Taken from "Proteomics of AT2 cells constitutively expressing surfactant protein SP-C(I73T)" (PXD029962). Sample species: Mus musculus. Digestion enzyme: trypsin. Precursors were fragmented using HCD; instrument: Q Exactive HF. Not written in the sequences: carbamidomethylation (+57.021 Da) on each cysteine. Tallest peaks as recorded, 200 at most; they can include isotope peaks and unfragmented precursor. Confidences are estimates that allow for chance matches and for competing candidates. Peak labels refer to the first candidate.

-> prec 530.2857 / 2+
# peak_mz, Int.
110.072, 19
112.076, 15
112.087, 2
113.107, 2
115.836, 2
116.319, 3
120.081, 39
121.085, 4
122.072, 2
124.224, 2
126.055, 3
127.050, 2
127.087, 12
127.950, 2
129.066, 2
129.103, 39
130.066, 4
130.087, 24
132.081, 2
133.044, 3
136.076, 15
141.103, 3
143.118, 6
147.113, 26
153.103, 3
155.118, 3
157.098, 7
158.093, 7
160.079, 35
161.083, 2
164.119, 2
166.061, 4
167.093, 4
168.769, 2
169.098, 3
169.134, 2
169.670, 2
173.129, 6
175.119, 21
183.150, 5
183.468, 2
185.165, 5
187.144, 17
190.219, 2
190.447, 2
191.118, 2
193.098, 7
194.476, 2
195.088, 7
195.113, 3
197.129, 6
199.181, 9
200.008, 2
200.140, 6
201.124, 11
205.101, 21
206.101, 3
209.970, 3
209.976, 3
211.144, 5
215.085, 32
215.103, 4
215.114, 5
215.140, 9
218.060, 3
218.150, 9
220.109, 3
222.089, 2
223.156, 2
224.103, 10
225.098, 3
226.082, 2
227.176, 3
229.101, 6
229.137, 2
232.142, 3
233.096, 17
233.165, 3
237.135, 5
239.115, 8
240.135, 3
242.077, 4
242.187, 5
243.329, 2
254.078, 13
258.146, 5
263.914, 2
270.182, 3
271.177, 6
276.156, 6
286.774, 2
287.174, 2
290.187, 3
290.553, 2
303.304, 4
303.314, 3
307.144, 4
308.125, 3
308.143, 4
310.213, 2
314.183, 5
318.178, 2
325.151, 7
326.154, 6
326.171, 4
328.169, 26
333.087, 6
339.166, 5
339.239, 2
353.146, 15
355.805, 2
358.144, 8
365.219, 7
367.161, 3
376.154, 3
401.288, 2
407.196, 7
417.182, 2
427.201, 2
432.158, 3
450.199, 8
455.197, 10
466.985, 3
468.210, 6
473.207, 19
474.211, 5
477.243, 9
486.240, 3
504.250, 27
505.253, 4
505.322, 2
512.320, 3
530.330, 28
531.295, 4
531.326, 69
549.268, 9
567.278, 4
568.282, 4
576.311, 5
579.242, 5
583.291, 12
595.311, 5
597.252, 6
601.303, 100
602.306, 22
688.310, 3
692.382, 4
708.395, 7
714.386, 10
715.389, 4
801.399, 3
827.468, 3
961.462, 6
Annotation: 129.103 y1-H2O, 130.087 y1-NH3, 147.113 y1, 205.101 a2, 215.085 b2-H2O, 233.096 b2, 258.146 y2-H2O, 276.156 y2, 326.154 int(PPM), 328.169 b3-H2O, 358.144 int(PME), 407.196 y3, 455.197 int(PPME), 486.240 y4-H2O, 504.250 y4, 505.253 y4 isotope, 583.291 y5-H2O, 601.303 y5, 602.306 y5 isotope, 714.386 y6, 715.389 y6 isotope, 827.468 y7
Top candidate: MTILPPMEK - almost certain, 99%
Modified residues: none
Monoisotopic mass: 1058.5504 Da
Explained intensity: 34%
Cleavages seen: 7 of 8
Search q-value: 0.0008
Observed mass: 1058.557 Da
Residues whose order the peaks leave open: M1-T2